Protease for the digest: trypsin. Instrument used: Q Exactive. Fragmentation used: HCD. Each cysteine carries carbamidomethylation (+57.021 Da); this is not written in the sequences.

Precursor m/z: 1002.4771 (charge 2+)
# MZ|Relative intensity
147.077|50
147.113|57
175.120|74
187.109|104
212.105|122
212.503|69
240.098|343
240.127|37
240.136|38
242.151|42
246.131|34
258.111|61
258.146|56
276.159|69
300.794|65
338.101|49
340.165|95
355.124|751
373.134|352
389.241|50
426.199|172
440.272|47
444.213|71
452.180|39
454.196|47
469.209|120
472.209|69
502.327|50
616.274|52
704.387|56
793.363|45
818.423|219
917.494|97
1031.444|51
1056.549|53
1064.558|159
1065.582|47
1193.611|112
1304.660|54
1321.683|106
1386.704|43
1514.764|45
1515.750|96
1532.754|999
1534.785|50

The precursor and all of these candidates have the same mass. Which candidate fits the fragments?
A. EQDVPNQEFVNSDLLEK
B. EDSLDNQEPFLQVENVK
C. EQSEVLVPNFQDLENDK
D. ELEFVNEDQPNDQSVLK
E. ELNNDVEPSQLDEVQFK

The answer is A. Tally of matched b and y ions: 14 for A, 1 for B, 2 for C, 1 for D and 1 for E.

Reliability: 90%
Peaks accounted for:
147.113,y1
276.159,y2
389.241,y3
502.327,y4
704.387,y6
818.423,y7
917.494,y8
1064.558,y9
1193.611,y10
1321.683,y11
1532.754,y13
258.111,b2
373.134,b3
472.209,b4
258.146,y2-H2O
1304.660,y11-NH3
1514.764,y13-H2O
1515.750,y13-NH3
240.098,b2-H2O
355.124,b3-H2O
454.196,b4-H2O
793.363,b7-H2O
444.213,a4
212.105,PN internal
340.165,PNQ internal
426.199,DVPN internal
469.209,PNQE internal
616.274,PNQEF internal